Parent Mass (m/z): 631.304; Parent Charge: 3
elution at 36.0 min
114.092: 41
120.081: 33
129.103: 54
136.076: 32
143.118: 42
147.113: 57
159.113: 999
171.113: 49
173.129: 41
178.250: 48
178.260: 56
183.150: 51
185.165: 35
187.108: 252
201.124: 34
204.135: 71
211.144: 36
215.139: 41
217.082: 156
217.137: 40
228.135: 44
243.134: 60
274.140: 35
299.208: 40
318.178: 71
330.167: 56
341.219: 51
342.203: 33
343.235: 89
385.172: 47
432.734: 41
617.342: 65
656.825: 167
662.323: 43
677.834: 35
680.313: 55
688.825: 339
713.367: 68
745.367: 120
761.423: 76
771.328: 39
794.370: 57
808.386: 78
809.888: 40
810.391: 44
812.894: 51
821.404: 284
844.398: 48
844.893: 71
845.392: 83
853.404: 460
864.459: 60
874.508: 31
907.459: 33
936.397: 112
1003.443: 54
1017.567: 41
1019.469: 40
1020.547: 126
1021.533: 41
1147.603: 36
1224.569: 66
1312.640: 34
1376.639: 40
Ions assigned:
147.113 y1+
204.135 y2+
318.178 y3+
617.342 y5+
1019.469 y8+
1376.639 y11+
688.825 y11++
745.367 y12++
809.888 y13++
853.404 y14++
187.108 b2+
274.140 b3+
844.893 b14++
129.103 y1-H2O+
1312.640 y11-CH4SO+
656.825 y11-CH4SO++
680.313 y11-NH3++
713.367 y12-CH4SO++
821.404 y14-CH4SO++
844.398 y14-H2O++
385.172 b4-H2O+
159.113 a2+
183.150 int LP-CO
211.144 int LP
215.139 int EL-CO
217.082 int SE
228.135 int LN
243.134 int EL
330.167 int SEL
810.391 y13++ iso1
845.392 b14++ iso1
Candidate: SVSELPIM(+15.99)HQDWLNGK with a sodium ion in place of a proton (+21.982 Da); the site is not settled
Confidence: 80%
Also possible: SVSELP(+15.99)IMHQDWLNGK plus a sodium ion in place of a proton (+21.982 Da), site not determined, probability 10%
Measured neutral mass: 1890.890 Da

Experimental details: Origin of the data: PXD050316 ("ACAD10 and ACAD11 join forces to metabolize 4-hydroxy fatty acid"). Sample species: Homo sapiens. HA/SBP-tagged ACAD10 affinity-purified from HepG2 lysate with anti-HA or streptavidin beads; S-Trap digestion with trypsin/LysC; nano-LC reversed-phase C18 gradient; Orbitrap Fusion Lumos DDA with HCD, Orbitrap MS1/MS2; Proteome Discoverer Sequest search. Protein digestion was performed with trypsin. Spectra were acquired by HCD fragmentation; the instrument was Orbitrap Fusion Lumos.